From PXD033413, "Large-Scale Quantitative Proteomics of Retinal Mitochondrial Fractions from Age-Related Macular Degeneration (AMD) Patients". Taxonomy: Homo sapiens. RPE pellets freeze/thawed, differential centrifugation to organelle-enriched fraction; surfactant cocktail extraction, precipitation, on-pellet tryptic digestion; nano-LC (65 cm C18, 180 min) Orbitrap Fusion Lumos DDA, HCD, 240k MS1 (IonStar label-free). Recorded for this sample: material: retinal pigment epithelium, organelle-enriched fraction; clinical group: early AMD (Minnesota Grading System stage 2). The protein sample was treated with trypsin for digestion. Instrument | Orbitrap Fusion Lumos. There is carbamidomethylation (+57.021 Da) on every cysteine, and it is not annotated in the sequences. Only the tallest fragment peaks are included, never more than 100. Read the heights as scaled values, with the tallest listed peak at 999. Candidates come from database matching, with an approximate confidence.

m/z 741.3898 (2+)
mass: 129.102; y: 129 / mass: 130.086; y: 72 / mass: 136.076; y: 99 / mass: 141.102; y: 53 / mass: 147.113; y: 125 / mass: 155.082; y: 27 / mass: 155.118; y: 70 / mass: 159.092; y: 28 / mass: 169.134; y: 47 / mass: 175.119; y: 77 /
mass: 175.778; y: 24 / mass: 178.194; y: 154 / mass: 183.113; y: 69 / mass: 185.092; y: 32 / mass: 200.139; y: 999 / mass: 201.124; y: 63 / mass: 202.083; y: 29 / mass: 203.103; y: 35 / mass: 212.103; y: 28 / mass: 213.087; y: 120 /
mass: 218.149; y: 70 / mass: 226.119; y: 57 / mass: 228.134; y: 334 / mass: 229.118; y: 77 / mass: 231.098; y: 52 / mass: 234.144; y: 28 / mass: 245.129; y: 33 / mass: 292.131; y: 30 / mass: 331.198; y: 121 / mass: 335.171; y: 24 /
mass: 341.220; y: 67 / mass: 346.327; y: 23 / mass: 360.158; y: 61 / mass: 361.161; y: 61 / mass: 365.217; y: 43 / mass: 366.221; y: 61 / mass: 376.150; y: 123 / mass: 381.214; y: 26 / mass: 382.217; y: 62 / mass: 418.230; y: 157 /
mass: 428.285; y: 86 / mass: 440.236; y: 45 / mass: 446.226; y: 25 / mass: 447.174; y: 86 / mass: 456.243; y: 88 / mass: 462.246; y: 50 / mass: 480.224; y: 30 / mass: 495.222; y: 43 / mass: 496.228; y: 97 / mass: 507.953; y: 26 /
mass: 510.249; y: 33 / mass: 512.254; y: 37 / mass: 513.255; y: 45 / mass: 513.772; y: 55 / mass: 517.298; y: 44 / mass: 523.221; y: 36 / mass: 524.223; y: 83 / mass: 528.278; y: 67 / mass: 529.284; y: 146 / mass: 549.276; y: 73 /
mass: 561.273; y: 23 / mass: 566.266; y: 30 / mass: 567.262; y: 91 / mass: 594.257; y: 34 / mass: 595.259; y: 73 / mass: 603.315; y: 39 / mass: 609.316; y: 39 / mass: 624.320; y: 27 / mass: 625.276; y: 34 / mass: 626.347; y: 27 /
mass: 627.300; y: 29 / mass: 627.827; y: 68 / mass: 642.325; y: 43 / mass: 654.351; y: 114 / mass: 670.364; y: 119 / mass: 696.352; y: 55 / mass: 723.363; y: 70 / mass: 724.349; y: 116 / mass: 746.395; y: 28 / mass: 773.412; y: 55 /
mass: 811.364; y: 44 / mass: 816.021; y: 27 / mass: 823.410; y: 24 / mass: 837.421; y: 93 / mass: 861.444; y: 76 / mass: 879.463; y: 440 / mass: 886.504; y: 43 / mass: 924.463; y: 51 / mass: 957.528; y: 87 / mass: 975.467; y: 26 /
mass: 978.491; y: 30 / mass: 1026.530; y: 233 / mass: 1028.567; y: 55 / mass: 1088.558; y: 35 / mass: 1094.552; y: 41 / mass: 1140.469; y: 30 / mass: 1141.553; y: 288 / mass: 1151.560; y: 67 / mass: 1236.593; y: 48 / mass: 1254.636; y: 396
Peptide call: NILDFPQHVSPSK
Estimated confidence: confident
Elemental formula: C67H104N18O20
Matched intensity: 53%
Peak annotations: 129.102 (y1-H2O), 130.086 (y1-NH3), 147.113 (y1), 185.092 (internal SP), 200.139 (a2), 201.124 (internal LD-CO), 226.119 (internal PQ), 228.134 (b2), 229.118 (internal LD), 234.144 (y2), 245.129 (internal FP), 331.198 (y3), 341.220 (b3), 418.230 (y4), 440.236 (y8++), 456.243 (b4), 462.246 (internal PQHV), 510.249 (internal FPQH), 513.772 (y9++), 517.298 (y5), 549.276 (internal PQHVS), 603.315 (b5), 627.827 (y11++), 654.351 (y6), 861.444 (y8-H2O), 879.463 (y8), 1026.530 (y9), 1141.553 (y10), 1254.636 (y11)